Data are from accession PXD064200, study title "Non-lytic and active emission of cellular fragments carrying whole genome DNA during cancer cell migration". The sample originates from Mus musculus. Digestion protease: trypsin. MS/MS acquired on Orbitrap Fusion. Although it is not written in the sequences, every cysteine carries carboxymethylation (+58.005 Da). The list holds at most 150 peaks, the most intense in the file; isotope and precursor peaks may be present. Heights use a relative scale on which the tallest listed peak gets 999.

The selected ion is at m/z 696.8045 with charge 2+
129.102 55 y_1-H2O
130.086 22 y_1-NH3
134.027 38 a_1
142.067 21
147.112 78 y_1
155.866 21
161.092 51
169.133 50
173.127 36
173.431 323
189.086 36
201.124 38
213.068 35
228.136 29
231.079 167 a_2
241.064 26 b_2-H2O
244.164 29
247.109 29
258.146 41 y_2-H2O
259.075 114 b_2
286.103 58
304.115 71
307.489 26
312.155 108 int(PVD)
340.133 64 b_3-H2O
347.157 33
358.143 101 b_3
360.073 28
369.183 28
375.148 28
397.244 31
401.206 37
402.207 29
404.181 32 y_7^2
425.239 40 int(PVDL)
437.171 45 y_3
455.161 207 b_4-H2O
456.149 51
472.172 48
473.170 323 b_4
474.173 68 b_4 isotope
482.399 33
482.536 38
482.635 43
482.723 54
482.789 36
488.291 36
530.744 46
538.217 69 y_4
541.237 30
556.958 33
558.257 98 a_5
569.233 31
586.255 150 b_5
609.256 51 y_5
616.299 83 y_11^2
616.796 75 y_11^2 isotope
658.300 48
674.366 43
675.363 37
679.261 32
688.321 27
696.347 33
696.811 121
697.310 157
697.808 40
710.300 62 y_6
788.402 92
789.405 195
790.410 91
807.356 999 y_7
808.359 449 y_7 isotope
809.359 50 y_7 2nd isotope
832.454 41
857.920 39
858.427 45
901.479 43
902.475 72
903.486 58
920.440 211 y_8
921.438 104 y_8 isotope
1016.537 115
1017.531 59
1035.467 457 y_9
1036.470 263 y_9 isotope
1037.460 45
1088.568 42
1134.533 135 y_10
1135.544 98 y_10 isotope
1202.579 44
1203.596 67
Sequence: CPVDLPTATCEK
Estimated probability: 0.99
PTMs: only the fixed ones
Formula: C57H93N13O23S2
Share of listed intensity explained: 61%
Cleavages seen: 10 of 11
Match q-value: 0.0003
Precursor neutral mass: 1391.594 Da
Order not fixed by the main ion series: C10-E11
Probably co-isolated: TSDANINWNNLK (2+), giving b_2 at 189.09 | b_3 at 304.12 | b_4 at 375.15 | y_5 at 674.37 | y_6 at 788.40